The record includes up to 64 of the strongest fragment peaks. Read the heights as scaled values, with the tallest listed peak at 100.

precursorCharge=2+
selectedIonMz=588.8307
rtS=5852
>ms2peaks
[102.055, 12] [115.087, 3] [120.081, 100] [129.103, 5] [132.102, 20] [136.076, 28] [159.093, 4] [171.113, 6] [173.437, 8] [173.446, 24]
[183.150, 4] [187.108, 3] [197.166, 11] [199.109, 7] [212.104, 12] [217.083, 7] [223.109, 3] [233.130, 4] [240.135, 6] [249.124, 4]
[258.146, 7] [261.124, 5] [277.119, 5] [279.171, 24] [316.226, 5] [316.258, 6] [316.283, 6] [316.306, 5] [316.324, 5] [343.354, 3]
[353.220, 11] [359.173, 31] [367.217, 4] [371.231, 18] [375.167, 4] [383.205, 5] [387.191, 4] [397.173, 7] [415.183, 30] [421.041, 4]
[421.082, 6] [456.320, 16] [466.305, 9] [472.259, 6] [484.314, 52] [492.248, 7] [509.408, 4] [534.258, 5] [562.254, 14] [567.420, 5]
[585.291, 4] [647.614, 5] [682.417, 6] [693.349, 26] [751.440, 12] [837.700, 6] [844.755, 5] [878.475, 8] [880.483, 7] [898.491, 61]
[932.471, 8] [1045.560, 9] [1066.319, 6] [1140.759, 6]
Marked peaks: immonium E (102.055) | immonium F (120.081) | y1 (132.102) | internal PT-28 (171.113) | internal PT (199.109) | internal SE (217.083) | b2-18 (240.135) | internal EF-28 (249.124) | b2 (258.146) | internal EF (277.119) | y2 (279.171) | b3-18 (353.220) | b3 (371.231) | internal PTSE (415.183) | a4 (456.320) | b4-18 (466.305) | b4 (484.314) | internal PTSEF (562.254) | b6 (682.417) | y6 (693.349) | b7-18 (751.440) | b8-18 (880.483) | b8 (898.491) | b9 (1045.560)
Assignment: KEIIPTSEFI
Confidence: 99%
Calculated monoisotopic mass: 1175.6438 Da | Precursor mass error: +2.6 ppm | Intensity explained: 62% | Cleavages seen: 6 of 9 | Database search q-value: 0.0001 | Observed mass: 1175.647 Da

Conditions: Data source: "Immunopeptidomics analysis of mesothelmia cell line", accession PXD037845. The sample originates from Homo sapiens. Note that the peptides were measured with no protease digestion. Instrument | Orbitrap Fusion.